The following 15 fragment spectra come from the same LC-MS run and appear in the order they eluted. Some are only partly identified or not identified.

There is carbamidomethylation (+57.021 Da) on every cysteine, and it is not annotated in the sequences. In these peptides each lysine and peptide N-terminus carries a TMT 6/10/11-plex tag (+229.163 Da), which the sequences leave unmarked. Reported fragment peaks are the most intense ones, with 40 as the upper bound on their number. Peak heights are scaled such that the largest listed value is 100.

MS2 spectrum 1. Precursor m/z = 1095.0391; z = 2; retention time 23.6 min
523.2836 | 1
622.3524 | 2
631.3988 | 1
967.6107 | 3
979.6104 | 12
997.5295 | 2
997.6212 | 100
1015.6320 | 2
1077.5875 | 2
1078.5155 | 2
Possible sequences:
1) ENNNNNNNISNNNNK, possible
Observed mass: 2188.064 Da
Peak annotations: no ion series assigned

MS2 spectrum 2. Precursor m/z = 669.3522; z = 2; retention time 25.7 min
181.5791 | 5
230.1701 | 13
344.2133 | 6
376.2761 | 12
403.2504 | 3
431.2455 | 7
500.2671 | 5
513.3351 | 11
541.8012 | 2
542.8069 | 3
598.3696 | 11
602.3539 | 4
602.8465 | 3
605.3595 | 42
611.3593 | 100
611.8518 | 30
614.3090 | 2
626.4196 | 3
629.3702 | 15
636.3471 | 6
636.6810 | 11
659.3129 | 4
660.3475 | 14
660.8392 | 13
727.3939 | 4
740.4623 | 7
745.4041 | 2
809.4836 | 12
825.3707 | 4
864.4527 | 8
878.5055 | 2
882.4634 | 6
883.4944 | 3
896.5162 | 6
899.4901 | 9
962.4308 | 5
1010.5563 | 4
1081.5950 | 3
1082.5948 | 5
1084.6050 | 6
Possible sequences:
1) NSS[Phospho]NIHK, confident
Calculated mass: 1336.6906 Da
Precursor mass error: -0.6 ppm
Taxon: Plasmodium falciparum
Observed mass: 1336.690 Da
Peak annotations: 376.28 (y1+), 513.34 (y2+), 626.42 (y3+), 740.46 (y4+), 344.21 (b1+), 431.25 (b2+), 825.37 (b5+), 962.43 (b6+), 809.48 (y5-H3PO4+), 896.52 (y6-H3PO4+), 500.27 (b3-H3PO4+), 614.31 (b4-H3PO4+), 727.39 (b5-H3PO4+), 864.45 (b6-H3PO4+), 403.25 (a2+), 660.35 (precursor-H2O++), 660.84 (precursor-NH3++), 230.17 (tag ion)

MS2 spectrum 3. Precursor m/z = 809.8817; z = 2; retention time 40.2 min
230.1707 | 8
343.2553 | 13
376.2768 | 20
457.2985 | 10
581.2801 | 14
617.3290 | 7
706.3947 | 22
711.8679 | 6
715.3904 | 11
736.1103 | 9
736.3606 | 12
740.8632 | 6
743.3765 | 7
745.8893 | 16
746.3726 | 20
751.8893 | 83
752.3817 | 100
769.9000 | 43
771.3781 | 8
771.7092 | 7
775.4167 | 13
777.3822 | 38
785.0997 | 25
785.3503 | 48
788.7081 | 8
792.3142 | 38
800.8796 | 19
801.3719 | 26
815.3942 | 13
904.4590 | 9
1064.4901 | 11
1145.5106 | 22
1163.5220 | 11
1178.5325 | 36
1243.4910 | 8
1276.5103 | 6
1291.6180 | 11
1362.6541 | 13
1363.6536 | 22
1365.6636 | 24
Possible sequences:
1) INCES[Phospho]SNEK, confident
Calculated mass: 1617.7475 Da
Precursor mass error: +0.8 ppm
Taxon: Plasmodium falciparum
Observed mass: 1617.749 Da
Peak annotations: 376.28 (y1+), 706.39 (y4+), 1276.51 (y8+), 343.26 (b1+), 457.30 (b2+), 617.33 (b3+), 746.37 (b4+), 1243.49 (b8+), 775.42 (y5-H3PO4+), 904.46 (y6-H3PO4+), 1064.49 (y7-H3PO4+), 1178.53 (y8-H3PO4+), 815.39 (b5-H3PO4+), 1145.51 (b8-H3PO4+), 800.88 (precursor-H2O++), 801.37 (precursor-NH3++), 230.17 (tag ion)

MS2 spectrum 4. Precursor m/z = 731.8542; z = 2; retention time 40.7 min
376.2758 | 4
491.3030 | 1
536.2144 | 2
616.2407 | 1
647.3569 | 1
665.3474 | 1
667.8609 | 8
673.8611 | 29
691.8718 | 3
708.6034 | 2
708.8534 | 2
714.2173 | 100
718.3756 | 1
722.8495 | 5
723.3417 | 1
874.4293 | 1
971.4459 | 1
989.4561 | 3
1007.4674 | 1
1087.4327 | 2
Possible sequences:
1) TNCISS[Phospho]DK, possible
2) TNCIS[Phospho]SDK, possible
These differ only in where the modification sits.
Taxon: Plasmodium falciparum
Observed mass: 1461.694 Da
Peak annotations, assuming the first: 376.28 (y1+), 491.30 (y2+), 718.38 (b4+), 1087.43 (b7+), 647.36 (y4-H3PO4+), 874.43 (b6-H3PO4+), 989.46 (b7-H3PO4+), 722.85 (precursor-H2O++), 723.34 (precursor-NH3++)

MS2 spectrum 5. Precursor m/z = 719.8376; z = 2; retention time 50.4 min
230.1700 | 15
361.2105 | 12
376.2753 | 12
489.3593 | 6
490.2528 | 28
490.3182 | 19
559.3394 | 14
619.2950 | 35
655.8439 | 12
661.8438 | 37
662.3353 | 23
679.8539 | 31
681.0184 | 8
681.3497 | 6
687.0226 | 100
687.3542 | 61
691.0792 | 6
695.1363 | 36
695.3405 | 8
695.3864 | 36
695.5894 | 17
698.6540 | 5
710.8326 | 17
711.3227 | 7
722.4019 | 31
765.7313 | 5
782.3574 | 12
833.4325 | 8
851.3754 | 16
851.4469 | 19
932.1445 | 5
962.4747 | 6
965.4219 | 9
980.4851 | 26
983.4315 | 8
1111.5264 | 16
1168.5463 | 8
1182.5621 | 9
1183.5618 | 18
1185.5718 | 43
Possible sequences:
1) MEEYS[Phospho]NK, confident
Calculated mass: 1437.6617 Da
Precursor mass error: -0.7 ppm
Taxon: Plasmodium falciparum
Observed mass: 1437.661 Da
Peak annotations: 376.28 (y1+), 490.32 (y2+), 361.21 (b1+), 490.25 (b2+), 619.30 (b3+), 782.36 (b4+), 559.34 (y3-H3PO4+), 722.40 (y4-H3PO4+), 851.45 (y5-H3PO4+), 980.49 (y6-H3PO4+), 851.38 (b5-H3PO4+), 965.42 (b6-H3PO4+), 710.83 (precursor-H2O++), 711.32 (precursor-NH3++), 230.17 (tag ion)

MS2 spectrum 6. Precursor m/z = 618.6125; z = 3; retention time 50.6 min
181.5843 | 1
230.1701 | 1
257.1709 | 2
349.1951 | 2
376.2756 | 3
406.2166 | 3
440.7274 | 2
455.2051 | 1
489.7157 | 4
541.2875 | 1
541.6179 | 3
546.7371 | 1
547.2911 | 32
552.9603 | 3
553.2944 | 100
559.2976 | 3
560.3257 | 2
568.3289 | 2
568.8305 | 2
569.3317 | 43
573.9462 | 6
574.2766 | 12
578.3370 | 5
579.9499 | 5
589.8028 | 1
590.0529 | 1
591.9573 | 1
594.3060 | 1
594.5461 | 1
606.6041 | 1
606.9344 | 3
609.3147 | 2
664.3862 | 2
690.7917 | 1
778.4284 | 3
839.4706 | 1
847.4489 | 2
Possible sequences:
1) YGTLNS[Phospho]NS[Phospho]DHK, probable
Calculated mass: 1852.8164 Da
Precursor mass error: -0.4 ppm
Taxon: Plasmodium falciparum
Observed mass: 1852.816 Da
Peak annotations: 376.28 (y1+), 257.17 (y2++), 455.21 (y5++), 664.39 (b4+), 778.43 (b5+), 349.20 (y4-H3PO4++), 406.22 (y5-H3PO4++), 489.72 (y6-H3PO4++), 546.74 (y7-H3PO4++), 847.45 (b6-H3PO4+), 690.79 (b10-H3PO4++), 230.17 (tag ion)

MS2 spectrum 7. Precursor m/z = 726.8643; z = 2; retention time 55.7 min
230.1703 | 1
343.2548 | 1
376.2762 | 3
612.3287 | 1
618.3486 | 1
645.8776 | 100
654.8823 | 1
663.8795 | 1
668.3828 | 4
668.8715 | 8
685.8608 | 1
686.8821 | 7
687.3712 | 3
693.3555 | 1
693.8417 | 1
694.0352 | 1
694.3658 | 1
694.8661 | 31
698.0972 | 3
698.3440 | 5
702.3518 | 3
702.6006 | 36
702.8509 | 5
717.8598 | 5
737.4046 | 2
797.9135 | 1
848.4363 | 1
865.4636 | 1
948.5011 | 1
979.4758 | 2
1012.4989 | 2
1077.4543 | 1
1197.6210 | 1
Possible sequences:
1) LM[Oxidation]QS[Phospho]YEK, probable
Calculated mass: 1451.7137 Da
Precursor mass error: +0.2 ppm
Taxon: Plasmodium falciparum
Observed mass: 1451.714 Da
Peak annotations: 376.28 (y1+), 668.38 (y3+), 343.25 (b1+), 618.35 (b3+), 1077.45 (b6+), 737.40 (y4-H3PO4+), 865.46 (y5-H3PO4+), 1012.50 (y6-H3PO4+), 687.37 (b4-H3PO4+), 979.48 (b6-H3PO4+), 694.87 (precursor-CH4SO++), 717.86 (precursor-H2O++), 230.17 (tag ion)

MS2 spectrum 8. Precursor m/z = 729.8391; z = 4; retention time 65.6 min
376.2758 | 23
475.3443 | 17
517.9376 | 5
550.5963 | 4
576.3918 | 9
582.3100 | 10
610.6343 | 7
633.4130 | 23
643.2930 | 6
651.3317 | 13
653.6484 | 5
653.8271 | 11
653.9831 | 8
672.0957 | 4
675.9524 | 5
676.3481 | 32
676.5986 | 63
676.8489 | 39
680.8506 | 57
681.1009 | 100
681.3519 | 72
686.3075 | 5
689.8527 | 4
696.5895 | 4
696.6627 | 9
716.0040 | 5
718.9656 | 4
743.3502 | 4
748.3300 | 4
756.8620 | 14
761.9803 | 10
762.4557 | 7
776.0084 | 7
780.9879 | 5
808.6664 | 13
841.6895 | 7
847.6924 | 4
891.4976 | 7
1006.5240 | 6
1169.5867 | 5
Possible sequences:
1) SMNEKDS[Phospho]S[Phospho]IHYDEEGTVK, likely
2) S[Phospho]MNEKDS[Phospho]SIHYDEEGTVK, unlikely
3) S[Phospho]MNEKDSS[Phospho]IHYDEEGTVK, unlikely
These differ only in where the modification sits.
Taxon: Plasmodium falciparum
Observed mass: 2915.327 Da
Peak annotations, assuming the first: 376.28 (y1+), 475.34 (y2+), 576.39 (y3+), 633.41 (y4+), 762.46 (y5+), 891.50 (y6+), 1006.52 (y7+), 1169.59 (y8+), 653.83 (y9++), 582.31 (b6++), 675.95 (b12+++), 718.97 (b13+++), 761.98 (b14+++), 780.99 (b15+++), 847.69 (b17+++), 756.86 (b9-H3PO4++)

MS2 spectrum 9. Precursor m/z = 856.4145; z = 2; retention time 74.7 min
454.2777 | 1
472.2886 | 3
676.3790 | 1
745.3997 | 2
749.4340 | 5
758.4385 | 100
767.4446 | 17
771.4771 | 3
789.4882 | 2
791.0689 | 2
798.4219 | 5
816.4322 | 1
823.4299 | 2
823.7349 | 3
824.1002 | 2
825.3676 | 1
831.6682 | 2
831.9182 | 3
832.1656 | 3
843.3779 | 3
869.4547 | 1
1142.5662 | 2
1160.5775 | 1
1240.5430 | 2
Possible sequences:
1) S[Phospho]KDS[Phospho]GFPSIR, probable
Calculated mass: 1710.8149 Da
Precursor mass error: -0.3 ppm
Taxon: Plasmodium falciparum
Observed mass: 1710.814 Da
Peak annotations: 472.29 (y4+), 676.38 (y6+), 843.38 (y7+), 869.45 (b3+), 1240.54 (b6+), 454.28 (y4-H2O+), 745.40 (y7-H3PO4+), 825.37 (y7-H2O+), 771.48 (b3-H3PO4+), 1142.57 (b6-H3PO4+)

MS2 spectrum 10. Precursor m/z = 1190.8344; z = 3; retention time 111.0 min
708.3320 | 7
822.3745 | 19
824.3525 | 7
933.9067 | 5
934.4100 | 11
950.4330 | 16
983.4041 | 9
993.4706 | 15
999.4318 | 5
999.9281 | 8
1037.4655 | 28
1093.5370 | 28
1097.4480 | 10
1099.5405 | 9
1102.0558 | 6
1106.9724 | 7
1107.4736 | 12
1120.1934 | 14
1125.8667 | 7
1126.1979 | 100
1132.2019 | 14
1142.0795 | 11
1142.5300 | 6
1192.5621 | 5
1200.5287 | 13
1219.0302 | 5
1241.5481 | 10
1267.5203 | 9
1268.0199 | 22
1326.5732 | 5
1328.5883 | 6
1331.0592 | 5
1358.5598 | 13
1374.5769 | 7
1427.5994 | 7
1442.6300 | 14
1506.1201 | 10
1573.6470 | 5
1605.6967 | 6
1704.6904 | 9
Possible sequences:
1) S[Phospho]QNNASGENFSQMNFYNQYSGANFEQER, likely
2) SQNNAS[Phospho]GENFSQMNFYNQYSGANFEQER, unlikely
These differ only in where the modification sits.
Taxon: Plasmodium falciparum
Observed mass: 3569.481 Da
Peak annotations, assuming the first: 708.33 (y5+), 822.37 (y6+), 950.43 (y8+), 1037.47 (y9+), 1200.53 (y10+), 1328.59 (y11+), 1442.63 (y12+), 1605.70 (y13+), 933.91 (y15++), 999.43 (y16++), 1106.97 (y18++), 824.35 (b5+), 1097.45 (b8+), 1358.56 (b10+), 1573.65 (b12+), 1704.69 (b13+), 934.41 (y15++ isotope), 999.93 (y16++ isotope), 1107.47 (y18++ isotope)

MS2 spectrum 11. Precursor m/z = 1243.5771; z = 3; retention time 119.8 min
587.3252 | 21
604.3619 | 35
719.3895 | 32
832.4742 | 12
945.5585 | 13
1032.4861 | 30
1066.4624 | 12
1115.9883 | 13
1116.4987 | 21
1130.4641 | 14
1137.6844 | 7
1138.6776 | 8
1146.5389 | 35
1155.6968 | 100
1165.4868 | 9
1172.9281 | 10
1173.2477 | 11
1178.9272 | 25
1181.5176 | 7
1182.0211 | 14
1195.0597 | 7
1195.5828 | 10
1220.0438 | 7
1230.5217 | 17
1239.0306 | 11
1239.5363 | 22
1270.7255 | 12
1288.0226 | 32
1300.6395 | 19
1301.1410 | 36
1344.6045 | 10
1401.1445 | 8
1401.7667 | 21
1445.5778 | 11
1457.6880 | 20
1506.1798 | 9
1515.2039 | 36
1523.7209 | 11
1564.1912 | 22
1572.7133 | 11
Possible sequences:
1) ELDNFS[Phospho]DGYNEQNEQHVMDPILLNNNK, probable
Calculated mass: 3727.7231 Da
Precursor mass error: -3.7 ppm
Taxon: Plasmodium falciparum
Observed mass: 3727.709 Da
Peak annotations: 604.36 (y3+), 587.33 (b3+), 1130.46 (b7+), 1230.52 (b18++), 1288.02 (b19++), 1506.18 (b23++), 1137.68 (y8-NH3+), 1032.49 (b7-H3PO4+), 1066.46 (b16-H3PO4++), 1115.99 (b17-H3PO4++), 1181.52 (b18-H3PO4++), 1239.03 (b19-H3PO4++), 1116.50 (b17-H3PO4++ isotope), 1182.02 (b18-H3PO4++ isotope), 1239.54 (b19-H3PO4++ isotope)

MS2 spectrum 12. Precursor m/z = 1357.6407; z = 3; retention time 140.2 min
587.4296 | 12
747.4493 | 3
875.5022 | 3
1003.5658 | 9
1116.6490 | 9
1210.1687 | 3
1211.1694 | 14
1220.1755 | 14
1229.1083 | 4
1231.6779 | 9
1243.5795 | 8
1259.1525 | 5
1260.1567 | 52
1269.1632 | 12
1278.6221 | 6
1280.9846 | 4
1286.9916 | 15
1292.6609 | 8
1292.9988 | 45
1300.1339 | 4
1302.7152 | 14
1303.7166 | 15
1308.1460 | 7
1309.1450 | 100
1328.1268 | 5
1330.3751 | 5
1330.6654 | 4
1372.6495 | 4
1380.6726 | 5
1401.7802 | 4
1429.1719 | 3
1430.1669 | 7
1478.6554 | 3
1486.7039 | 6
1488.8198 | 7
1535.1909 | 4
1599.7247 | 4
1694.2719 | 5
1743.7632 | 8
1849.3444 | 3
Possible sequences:
1) KPLS[Phospho]IEESFENSEES[Phospho]EESVADIQQLEEK, unlikely
2) KPLS[Phospho]IEESFENS[Phospho]EESEESVADIQQLEEK, unlikely
3) KPLSIEESFENS[Phospho]EES[Phospho]EESVADIQQLEEK, unlikely
4) KPLSIEES[Phospho]FENSEES[Phospho]EESVADIQQLEEK, unlikely
These differ only in where the modification sits.
Observed mass: 4069.900 Da
Peak annotations, assuming the first: 747.45 (y4+), 875.50 (y5+), 1003.57 (y6+), 1116.65 (y7+), 1231.68 (y8+), 1302.72 (y9+), 1401.78 (y10+), 1488.82 (y11+), 587.43 (b1+), 1429.17 (b21-H3PO4++), 1303.72 (y9+ isotope)

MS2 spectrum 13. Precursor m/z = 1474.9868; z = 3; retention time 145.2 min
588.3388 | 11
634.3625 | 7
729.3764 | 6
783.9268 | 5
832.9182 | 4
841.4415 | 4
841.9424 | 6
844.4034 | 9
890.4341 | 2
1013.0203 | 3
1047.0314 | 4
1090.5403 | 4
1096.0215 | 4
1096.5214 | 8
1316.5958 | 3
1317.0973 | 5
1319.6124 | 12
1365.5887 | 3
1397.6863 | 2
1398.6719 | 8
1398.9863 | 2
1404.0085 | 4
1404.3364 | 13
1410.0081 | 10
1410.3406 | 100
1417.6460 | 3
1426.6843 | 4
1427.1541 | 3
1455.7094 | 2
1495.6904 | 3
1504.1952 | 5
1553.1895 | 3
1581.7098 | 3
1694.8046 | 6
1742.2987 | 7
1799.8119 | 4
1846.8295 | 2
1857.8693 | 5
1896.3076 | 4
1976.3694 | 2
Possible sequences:
1) GNVNDDFVNDNFIYYDS[Phospho]NIDDIYDKS[Phospho]DEEK, probable
Calculated mass: 4421.9387 Da
Precursor mass error: -0.0 ppm
Taxon: Plasmodium falciparum
Observed mass: 4421.939 Da
Peak annotations: 634.36 (y3+), 832.92 (y9++), 890.43 (y10++), 1365.59 (y17++), 729.38 (b5+), 844.40 (b6+), 1090.54 (b8+), 1319.61 (b10+), 588.34 (y6-H3PO4++), 783.93 (y9-H3PO4++), 841.44 (y10-H3PO4++), 1096.02 (y14-H3PO4++), 1316.60 (y17-H3PO4++), 1896.31 (y26-H2O++), 841.94 (y10-H3PO4++ isotope), 1096.52 (y14-H3PO4++ isotope), 1317.10 (y17-H3PO4++ isotope)

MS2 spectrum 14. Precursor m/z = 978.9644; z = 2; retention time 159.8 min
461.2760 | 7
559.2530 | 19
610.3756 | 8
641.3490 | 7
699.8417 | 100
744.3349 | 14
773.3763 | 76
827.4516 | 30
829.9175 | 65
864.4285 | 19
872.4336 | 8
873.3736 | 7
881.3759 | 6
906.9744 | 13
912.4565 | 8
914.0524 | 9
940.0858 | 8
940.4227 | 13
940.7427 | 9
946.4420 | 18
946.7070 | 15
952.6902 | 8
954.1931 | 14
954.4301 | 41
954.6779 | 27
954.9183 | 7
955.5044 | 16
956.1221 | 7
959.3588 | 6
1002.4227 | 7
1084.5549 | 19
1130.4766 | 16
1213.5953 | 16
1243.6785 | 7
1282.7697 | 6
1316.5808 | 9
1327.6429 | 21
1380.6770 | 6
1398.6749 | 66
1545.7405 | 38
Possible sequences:
1) TFYSVQEENAFIS[Phospho]I, confident
Calculated mass: 1955.9121 Da
Precursor mass error: +1.1 ppm
Taxon: Plasmodium falciparum
Observed mass: 1955.914 Da
Peak annotations: 559.25 (y4+), 744.33 (y6+), 873.37 (y7+), 1002.42 (y8+), 1130.48 (y9+), 1316.58 (y11+), 641.35 (b3+), 827.45 (b5+), 955.50 (b6+), 1084.55 (b7+), 1213.60 (b8+), 1327.64 (b9+), 1398.67 (b10+), 1545.74 (b11+), 461.28 (y4-H3PO4+), 1380.68 (b10-H2O+)

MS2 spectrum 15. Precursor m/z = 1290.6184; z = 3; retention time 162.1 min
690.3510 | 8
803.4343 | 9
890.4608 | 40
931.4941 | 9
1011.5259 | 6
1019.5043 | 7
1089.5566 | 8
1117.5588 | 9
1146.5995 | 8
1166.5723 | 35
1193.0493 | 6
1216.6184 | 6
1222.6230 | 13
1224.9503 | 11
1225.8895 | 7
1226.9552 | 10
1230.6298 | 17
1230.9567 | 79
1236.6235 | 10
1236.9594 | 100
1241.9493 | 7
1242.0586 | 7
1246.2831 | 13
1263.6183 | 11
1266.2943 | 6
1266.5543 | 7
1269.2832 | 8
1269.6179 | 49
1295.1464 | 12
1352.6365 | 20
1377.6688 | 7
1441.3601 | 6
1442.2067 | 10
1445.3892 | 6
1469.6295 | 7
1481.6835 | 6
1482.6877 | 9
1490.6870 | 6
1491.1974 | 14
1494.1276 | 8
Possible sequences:
1) ETTEIQGEIM[Oxidation]GETKSS[Phospho]IEADFEPQECK, possible
2) ETTEIQGEIM[Oxidation]GETKS[Phospho]SIEADFEPQECK, possible
3) ETTEIQGEIM[Oxidation]GET[Phospho]KSSIEADFEPQECK, unlikely
These differ only in where the modification sits.
Taxon: Plasmodium falciparum
Observed mass: 3868.833 Da
Peak annotations, assuming the first: 890.46 (y5+), 1019.50 (y6+), 1166.57 (y7+), 1352.64 (y9+), 1481.68 (y10+), 690.35 (b4+), 803.43 (b5+), 931.49 (b6+), 1117.56 (b8+), 1377.67 (b10+), 1011.53 (b14++), 1490.69 (b22++), 1089.56 (b16-H3PO4++), 1269.28 (precursor-CH4SO+++), 1482.69 (y10+ isotope), 1491.20 (b22++ isotope)

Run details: Source species: Plasmodium falciparum 3D7. Experimental condition: strain: 3D7 DiCre PP7-HA:loxP; material: schizonts (saponin-lysed parasite pellet); medium: RPMI 1640 with Albumax II in human erythrocytes; extract: SMOAC phosphopeptide enrichment, basic reversed-phase fractionation; tmt channels: vehicle (DMSO) vs rapamycin-induced PP7 disruption, 5 each; fraction: fraction 4. The sample was digested using trypsin. Measured on Orbitrap Eclipse (CID).